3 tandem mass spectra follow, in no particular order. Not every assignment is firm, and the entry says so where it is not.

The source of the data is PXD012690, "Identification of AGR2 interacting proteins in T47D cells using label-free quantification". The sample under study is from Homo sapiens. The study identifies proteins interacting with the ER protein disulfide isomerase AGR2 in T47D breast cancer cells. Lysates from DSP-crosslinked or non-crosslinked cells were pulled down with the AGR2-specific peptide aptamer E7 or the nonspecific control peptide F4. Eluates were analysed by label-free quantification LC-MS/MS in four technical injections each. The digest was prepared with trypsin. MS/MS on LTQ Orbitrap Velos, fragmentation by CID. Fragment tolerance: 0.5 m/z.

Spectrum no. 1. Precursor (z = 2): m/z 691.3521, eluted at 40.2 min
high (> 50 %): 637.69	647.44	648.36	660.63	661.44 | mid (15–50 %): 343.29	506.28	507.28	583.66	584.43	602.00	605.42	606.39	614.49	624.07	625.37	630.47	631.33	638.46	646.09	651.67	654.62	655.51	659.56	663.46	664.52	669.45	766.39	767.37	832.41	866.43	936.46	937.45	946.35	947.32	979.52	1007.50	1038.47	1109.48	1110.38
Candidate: MGSGSSRSSRTLR (prob. 55%); MFREGRTETVR (prob. 20%)
The fragments do not clearly separate these candidates.
What each peak is, assuming the first:
b(7)	663.46
y(5)-H2O	614.49

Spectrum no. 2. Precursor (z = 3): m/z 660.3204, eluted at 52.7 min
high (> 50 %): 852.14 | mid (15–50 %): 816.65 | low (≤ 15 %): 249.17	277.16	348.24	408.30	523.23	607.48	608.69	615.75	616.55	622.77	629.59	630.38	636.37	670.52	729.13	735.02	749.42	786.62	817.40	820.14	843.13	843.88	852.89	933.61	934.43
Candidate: LYAYEPADTALLLDNM[Oxidation]K with a sodium ion in place of a proton (+21.982 Da) (unlocalised) (prob. 90%)
What each peak is:
y(13)++	735.02
y(14)++	816.65
y(15)++	852.14
b(3)	348.24
y(15)-H2O++	843.13
a(2)	249.17

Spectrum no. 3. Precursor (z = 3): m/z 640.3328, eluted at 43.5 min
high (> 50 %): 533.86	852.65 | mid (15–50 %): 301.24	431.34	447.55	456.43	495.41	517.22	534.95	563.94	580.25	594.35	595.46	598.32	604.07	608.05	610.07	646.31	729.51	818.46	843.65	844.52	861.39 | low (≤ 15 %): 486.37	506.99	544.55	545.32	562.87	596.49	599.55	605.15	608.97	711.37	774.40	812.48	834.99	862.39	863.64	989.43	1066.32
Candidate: TLTGTAALTVQSQEDNLR picked at isotope +1 (prob. 90%)
What each peak is:
y(4)	517.22
y(5)	646.31
y(6)	774.40
y(7)	861.39
y(7)++	431.34
y(8)	989.43
y(8)++	495.41
y(10)++	595.46
y(16)++	852.65
b(6)	545.32
b(8)	729.51
y(16)-H2O++	843.65
b(7)-H2O	598.32
b(8)-H2O	711.37
b(9)-H2O	812.48
b(12)-H2O++	563.94
b(17)-H2O++	863.64
b(10)-H2O++ or b(5)-H2O	456.43
y(7) M+1	862.39